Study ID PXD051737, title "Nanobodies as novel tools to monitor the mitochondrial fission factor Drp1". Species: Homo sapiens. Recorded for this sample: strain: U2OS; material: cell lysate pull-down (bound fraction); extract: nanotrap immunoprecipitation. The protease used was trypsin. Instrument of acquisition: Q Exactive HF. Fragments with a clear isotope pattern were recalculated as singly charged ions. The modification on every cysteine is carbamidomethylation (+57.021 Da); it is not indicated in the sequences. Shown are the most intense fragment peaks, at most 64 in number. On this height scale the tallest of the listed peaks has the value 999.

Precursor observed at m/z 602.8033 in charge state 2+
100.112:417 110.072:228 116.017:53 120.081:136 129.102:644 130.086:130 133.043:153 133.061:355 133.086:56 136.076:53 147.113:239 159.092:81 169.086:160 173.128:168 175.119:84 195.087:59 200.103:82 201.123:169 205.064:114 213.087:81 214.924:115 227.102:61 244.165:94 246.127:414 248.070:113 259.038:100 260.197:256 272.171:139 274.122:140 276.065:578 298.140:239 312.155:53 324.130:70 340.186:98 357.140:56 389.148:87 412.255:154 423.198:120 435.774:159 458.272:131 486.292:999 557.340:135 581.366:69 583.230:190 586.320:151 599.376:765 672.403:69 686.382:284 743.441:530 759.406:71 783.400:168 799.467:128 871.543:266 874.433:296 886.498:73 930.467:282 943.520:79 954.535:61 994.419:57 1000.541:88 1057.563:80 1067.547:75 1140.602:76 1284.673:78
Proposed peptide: M(ox)GGGSIEVSVPR, good
Molecular formula: C49H85N15O18S
Theoretical neutral mass: 1203.5918 Da
Precursor error: +0.2 ppm
Bonds covered: 10 of 11
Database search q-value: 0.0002
Protein: Far upstream element-binding protein 3 (FUBP3, Q96I24)
Position in protein: 251-262
Protein's organism: Homo sapiens
Order taken from the database: S9-V10
Explained peaks:
686.38: y6
272.17: y2
557.34: y5
458.27: y4
799.47: y7
205.06: b2
1000.54: y10
175.12: y1
1057.56: y11
943.52: y9
886.50: y8